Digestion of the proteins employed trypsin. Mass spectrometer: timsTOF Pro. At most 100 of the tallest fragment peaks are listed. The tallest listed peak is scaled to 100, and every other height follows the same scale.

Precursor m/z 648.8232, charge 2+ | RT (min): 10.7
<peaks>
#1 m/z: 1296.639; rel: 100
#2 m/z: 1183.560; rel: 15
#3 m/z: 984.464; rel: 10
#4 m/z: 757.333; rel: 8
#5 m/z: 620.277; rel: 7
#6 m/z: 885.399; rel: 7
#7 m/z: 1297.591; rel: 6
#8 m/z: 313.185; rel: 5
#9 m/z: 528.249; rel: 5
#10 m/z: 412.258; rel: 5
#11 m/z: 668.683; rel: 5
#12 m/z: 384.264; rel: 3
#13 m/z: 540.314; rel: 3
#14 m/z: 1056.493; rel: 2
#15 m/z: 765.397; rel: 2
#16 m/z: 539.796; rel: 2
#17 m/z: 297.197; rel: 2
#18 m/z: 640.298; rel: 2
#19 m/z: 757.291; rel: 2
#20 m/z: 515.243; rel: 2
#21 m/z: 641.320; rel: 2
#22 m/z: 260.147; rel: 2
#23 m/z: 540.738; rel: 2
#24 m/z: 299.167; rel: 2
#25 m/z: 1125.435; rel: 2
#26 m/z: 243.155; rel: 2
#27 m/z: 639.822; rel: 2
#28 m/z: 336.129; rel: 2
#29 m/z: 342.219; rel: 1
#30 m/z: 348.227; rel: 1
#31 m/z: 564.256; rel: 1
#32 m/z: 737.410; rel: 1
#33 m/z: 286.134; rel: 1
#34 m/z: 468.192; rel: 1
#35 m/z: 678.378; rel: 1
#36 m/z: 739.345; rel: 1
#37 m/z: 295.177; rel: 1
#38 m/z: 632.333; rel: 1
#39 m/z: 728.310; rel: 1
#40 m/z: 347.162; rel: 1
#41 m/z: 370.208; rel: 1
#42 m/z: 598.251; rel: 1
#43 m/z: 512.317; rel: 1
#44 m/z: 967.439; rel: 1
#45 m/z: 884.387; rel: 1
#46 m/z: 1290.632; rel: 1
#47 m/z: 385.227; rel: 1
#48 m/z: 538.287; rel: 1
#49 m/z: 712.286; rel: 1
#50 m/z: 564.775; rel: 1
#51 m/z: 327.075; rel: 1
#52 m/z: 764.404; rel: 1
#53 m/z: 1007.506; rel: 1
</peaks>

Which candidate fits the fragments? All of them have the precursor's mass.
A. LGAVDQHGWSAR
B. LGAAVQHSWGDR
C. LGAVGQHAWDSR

It is B, LGAAVQHSWGDR.

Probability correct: 99%
Peak annotations:
y3	347.162
y5	620.277
y6	757.333
y7	885.399
y8	984.464
y9^2+	528.249
y11	1183.560
b4	313.185
b5	412.258
b6	540.314
b8	764.404
b10	1007.506
y4-H2O	515.243
y8-NH3	967.439
b4-H2O	295.177
a6	512.317
precursor-H2O^2+	639.822
precursor	1296.639
AAVQ internal	370.208